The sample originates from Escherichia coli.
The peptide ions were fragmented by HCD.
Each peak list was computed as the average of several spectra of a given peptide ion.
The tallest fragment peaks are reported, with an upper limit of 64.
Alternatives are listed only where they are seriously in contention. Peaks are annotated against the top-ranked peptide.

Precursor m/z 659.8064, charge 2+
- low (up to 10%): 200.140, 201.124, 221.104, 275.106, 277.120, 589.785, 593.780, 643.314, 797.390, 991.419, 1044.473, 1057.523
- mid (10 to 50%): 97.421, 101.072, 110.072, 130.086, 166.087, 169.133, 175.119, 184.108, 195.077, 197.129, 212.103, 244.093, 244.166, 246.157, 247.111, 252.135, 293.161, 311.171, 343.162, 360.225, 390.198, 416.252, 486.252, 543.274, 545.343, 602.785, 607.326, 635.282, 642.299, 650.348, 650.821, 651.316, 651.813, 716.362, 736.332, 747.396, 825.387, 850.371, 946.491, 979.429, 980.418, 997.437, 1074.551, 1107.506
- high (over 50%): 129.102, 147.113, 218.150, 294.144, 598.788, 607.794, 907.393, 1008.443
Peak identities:
* 147.11 = y1 +K
* 360.23 = y3 +NV
* 635.28 = y5 +C[Carbamidomethyl]D
* 736.33 = y6 +T
* 850.37 = y7 +N
* 907.39 = y8 +G
* 1008.44 = y9 +T
* 1107.51 = y10 +V
* 602.79 = y11²⁺ +P
* 212.10 = b2 +NP
* 311.17 = b3 +V
* 129.10 = y1-H2O
* 130.09 = y1-NH3
* 991.42 = y9-NH3
* 593.78 = y11-H2O²⁺
* 195.08 = b2-NH3
* 293.16 = b3-H2O
* 294.14 = b3-NH3
* 184.11 = a2
Best candidate: NPVTGNTC[Carbamidomethyl]DNVK [0.99]
Mods: carbamidomethylation on C8; Formula: C52H87N17O21S; Monoisotopic mass: 1317.5983 Da; Bond coverage: 9 of 11; Protein match: Outer membrane protein A (ompA, P0A910); Location: 304-315; Organism: Escherichia coli